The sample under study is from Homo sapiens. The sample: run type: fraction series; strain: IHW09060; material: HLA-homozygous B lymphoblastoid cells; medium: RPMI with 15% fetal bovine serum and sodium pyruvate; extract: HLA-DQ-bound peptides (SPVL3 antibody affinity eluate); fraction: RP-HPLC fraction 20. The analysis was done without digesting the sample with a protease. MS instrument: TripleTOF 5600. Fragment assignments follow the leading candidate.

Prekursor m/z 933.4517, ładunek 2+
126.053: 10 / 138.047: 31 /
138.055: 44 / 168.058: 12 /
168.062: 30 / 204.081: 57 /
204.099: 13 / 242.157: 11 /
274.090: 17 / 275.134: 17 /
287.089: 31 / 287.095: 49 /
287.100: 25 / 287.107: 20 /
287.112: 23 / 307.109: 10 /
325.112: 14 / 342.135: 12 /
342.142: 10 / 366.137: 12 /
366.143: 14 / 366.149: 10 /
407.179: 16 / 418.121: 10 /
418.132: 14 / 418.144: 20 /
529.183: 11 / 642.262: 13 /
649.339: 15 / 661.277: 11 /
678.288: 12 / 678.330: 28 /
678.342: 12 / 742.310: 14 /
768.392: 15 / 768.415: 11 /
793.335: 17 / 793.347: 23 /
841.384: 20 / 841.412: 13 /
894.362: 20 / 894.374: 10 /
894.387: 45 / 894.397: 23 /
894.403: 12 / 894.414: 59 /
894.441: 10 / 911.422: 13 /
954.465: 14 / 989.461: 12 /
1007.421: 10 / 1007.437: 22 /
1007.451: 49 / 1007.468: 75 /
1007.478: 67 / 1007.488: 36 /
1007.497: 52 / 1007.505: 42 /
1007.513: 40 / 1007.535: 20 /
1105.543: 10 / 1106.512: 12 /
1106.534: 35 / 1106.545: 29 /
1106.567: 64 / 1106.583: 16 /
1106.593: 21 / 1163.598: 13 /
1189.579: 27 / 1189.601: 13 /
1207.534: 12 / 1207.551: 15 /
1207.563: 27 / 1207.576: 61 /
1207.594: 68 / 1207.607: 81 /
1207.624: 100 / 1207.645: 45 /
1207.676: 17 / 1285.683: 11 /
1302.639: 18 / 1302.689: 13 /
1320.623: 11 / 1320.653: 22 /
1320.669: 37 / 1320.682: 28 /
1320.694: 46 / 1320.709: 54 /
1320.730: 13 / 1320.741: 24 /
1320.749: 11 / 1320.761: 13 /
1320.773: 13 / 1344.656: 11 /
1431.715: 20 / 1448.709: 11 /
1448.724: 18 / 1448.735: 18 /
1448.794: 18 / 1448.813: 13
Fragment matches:
m/z 678.330: y7
m/z 793.347: y8 +D
m/z 894.387: y9 +T
m/z 1007.478: y10 +L
m/z 1106.545: y11 +V
m/z 1207.594: y12 +T
m/z 1320.669: y13 +L
m/z 1448.735: y14 +Q
m/z 287.100: b3 +DGN
m/z 418.144: b4 +M
m/z 1344.656: b12
m/z 1431.715: b13 +S
m/z 989.461: y10-H2O
m/z 1189.579: y12-H2O
m/z 1302.689: y13-H2O
m/z 529.183: b5-NH3
m/z 642.262: b6-NH3
m/z 742.310: b7-H2O
m/z 841.384: b8-H2O
m/z 954.465: b9-H2O
Match: DGNMQLTVLTDRSQGGSS
Conf.: 99%
PTMs: none
Precursor error: +16.3 ppm
Explained intensity: 21%
Cleavages seen: 11 of 17
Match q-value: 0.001
Protein match: Lysosomal alpha-mannosidase (MAN2B1, O00754)
Neutral mass: 1864.889 Da
Residues the ladder does not order: D1-N3, Q14-S18